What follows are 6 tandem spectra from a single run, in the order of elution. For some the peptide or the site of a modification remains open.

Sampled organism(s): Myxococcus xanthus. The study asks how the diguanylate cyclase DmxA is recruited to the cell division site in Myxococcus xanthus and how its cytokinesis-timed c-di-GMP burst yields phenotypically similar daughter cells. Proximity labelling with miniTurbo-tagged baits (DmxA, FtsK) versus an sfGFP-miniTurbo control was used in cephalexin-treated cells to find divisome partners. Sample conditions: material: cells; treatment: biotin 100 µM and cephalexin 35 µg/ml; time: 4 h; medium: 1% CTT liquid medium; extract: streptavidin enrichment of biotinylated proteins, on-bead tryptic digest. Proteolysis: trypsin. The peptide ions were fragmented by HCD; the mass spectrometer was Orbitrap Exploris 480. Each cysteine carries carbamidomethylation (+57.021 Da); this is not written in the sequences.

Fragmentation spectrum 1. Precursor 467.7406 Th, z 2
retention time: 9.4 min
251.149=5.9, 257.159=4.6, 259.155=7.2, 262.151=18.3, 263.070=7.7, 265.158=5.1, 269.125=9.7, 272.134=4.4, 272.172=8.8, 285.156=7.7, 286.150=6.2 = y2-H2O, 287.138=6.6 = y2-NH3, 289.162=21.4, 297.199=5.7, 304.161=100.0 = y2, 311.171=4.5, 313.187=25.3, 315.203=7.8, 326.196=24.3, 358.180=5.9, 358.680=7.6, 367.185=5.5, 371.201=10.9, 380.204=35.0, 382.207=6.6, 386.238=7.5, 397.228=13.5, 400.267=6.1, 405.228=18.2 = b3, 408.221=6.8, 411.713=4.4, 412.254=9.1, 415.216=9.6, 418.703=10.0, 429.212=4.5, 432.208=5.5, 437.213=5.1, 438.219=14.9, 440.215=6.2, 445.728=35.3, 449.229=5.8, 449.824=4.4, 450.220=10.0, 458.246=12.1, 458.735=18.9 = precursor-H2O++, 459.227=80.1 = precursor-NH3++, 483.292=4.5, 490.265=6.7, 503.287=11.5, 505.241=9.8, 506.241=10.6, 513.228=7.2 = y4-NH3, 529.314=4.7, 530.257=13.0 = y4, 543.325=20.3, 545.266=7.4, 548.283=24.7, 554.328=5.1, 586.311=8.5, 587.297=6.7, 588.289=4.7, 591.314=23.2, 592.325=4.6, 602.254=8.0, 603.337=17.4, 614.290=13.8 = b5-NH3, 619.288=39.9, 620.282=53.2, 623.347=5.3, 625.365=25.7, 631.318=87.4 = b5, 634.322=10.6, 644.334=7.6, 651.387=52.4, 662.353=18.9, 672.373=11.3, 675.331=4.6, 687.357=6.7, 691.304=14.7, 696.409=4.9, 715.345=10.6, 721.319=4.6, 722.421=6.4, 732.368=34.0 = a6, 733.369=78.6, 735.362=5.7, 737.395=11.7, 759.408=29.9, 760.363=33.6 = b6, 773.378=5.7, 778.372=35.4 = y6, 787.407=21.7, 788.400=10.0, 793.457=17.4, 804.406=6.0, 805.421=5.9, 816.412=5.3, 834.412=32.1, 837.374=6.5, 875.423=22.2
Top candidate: RFTPEER - 0.45 / something unlisted - 0.55

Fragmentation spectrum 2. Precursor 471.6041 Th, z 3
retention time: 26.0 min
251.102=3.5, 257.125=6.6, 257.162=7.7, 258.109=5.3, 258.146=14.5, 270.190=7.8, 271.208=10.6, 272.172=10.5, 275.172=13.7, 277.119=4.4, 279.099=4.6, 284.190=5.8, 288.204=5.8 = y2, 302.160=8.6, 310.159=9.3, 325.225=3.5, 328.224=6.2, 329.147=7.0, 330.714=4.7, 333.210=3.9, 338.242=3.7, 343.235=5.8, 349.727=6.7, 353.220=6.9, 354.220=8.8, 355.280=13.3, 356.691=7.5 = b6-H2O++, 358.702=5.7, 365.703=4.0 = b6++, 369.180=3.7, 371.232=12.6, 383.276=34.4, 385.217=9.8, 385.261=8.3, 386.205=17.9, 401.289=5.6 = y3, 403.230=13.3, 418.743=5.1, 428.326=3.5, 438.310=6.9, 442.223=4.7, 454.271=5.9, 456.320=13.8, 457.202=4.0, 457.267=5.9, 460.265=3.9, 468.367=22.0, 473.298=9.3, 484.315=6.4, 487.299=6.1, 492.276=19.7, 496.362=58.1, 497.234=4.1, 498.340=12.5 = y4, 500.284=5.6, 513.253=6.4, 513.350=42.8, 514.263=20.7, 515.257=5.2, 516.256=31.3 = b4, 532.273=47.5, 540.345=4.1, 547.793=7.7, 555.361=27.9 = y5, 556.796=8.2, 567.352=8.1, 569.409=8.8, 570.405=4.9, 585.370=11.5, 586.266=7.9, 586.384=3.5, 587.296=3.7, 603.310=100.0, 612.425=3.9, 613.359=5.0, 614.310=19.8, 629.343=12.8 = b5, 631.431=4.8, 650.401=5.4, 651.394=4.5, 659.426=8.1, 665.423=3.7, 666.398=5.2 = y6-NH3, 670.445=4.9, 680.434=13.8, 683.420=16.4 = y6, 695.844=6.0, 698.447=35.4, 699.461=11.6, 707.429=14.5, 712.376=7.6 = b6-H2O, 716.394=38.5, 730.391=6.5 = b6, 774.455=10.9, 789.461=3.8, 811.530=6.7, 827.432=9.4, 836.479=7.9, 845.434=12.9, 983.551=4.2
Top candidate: RPFDLTQGPLLR - 0.90
Modifications: none
Precursor error: -2.2 ppm
Explained intensity: 13%
Order not shown by the fragments: R1-D4, L11-R12
Apparently also in the isolation window: RILLYDEFEGHPLRK (4+, m/z 472.26): b3 383.276, b4 496.362, y4 513.350, b5 659.426, y6 707.429, b6 774.455, y7 836.479, y8 983.551

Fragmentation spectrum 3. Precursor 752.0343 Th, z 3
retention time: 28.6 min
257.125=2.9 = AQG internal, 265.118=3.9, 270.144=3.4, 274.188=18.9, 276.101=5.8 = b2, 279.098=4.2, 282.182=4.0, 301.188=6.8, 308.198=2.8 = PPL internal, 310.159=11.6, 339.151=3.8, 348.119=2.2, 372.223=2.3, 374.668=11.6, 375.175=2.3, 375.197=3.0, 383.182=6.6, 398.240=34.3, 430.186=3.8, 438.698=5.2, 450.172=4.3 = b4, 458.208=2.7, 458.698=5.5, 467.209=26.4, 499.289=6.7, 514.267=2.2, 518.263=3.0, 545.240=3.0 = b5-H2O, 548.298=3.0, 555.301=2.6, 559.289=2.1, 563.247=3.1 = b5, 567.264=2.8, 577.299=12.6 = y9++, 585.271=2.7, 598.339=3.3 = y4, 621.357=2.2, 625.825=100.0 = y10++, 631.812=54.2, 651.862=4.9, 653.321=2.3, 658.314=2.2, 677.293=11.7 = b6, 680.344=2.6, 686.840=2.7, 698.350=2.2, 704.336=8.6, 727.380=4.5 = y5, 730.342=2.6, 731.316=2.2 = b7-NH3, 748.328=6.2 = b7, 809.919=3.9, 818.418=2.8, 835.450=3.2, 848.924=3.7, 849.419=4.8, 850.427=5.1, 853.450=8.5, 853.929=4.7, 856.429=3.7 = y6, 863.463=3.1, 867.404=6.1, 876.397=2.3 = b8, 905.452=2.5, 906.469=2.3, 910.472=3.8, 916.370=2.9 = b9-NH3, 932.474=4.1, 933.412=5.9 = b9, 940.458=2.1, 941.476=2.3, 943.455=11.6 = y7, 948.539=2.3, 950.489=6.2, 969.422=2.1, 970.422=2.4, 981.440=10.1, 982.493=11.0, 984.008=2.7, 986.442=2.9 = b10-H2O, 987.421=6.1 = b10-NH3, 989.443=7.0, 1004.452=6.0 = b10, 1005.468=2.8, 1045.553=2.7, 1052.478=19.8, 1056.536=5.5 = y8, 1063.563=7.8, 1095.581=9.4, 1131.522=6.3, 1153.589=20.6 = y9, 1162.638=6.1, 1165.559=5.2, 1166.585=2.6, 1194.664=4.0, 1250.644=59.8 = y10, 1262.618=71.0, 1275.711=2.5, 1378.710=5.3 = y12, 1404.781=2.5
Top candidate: M[Oxidation]QSSLNAQGAPPLSEEYLFR - 0.99
Modifications: oxidation on M1
Precursor error: +3.3 ppm
Explained intensity: 36%
Order not shown by the fragments: M1-Q2, Y17-R20

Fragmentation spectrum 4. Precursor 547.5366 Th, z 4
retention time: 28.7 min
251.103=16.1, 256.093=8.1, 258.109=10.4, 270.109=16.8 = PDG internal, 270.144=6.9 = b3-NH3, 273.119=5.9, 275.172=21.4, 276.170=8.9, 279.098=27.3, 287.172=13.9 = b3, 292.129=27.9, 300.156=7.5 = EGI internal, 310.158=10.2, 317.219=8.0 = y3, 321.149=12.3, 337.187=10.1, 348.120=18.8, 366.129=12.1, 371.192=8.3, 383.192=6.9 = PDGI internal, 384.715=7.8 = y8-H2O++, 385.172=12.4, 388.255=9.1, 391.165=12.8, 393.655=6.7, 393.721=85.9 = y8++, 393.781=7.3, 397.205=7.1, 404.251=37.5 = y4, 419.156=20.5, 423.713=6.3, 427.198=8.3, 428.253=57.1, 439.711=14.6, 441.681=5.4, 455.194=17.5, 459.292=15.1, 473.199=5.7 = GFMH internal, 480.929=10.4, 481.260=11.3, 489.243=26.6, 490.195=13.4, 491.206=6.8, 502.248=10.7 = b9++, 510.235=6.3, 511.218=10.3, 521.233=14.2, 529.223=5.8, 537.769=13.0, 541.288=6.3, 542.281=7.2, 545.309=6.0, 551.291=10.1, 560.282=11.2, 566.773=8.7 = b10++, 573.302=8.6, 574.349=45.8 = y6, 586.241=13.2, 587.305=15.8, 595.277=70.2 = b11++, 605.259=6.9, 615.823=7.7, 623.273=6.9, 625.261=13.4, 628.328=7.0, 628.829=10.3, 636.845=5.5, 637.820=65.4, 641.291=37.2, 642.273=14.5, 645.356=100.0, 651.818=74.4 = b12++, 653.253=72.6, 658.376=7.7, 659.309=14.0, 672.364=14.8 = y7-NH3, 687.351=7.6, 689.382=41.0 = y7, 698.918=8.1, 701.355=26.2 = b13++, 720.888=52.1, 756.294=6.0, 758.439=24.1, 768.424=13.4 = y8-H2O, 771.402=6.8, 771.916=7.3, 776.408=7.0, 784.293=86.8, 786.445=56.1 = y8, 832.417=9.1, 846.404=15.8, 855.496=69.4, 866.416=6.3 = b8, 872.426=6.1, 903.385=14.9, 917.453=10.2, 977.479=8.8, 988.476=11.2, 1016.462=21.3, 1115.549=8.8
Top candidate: TGKPFGFMHEGIVPDGISVAK - 0.99
Modifications: none
Precursor error: -1.0 ppm
Explained intensity: 30%
Order not shown by the fragments: T1-K3, P4-M8, G16-I17, V19-K21

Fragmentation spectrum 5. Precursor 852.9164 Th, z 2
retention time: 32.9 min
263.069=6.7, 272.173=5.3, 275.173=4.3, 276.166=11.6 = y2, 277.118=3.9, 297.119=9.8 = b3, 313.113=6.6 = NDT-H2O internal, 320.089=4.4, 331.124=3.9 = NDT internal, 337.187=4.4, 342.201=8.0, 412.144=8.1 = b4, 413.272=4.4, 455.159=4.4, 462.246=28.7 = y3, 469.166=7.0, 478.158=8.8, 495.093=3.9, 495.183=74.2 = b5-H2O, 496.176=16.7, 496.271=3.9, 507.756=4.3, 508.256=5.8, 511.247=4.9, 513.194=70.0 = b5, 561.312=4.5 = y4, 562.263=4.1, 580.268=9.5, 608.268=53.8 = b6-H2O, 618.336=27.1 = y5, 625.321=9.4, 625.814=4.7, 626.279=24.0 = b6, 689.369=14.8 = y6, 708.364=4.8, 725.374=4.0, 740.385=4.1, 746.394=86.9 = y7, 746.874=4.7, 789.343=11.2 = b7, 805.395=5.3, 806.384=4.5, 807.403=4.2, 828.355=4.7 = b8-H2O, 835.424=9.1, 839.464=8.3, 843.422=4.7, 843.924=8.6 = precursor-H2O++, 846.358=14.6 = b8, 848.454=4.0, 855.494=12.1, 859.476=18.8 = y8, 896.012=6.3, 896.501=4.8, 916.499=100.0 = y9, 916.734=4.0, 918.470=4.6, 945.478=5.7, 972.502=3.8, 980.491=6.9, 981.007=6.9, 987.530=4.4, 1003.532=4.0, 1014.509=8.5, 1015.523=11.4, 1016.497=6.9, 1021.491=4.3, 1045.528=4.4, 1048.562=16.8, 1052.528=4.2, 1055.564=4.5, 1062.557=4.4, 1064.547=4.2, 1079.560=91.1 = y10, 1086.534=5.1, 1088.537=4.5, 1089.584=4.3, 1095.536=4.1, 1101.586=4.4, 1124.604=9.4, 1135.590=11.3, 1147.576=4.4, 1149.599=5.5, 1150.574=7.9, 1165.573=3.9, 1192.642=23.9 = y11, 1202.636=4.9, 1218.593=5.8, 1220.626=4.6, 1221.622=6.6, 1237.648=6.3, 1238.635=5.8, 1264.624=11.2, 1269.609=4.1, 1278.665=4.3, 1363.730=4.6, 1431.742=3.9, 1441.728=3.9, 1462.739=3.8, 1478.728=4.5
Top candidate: [Gln->pyro-Glu]-QANDTLYGLGAGVWTR - 0.99
Modifications: cyclisation to pyroglutamate on the N-terminus
Precursor error: -5.0 ppm
Explained intensity: 60%
Order not shown by the fragments: Q1-N3, T15-R16

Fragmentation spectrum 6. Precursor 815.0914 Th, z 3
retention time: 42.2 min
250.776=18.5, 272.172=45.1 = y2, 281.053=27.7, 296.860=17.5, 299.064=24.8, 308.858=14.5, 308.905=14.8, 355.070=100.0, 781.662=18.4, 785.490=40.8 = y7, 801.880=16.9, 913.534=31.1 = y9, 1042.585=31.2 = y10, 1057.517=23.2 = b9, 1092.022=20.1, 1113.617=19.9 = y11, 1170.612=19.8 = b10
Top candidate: FHMPFVQLGLCAEGASSLLIPR - 0.90
Modifications: only the fixed ones
Precursor error: -1.2 ppm
Explained intensity: 44%
Order not shown by the fragments: F1-G9, G14-A15, S16-I20, P21-R22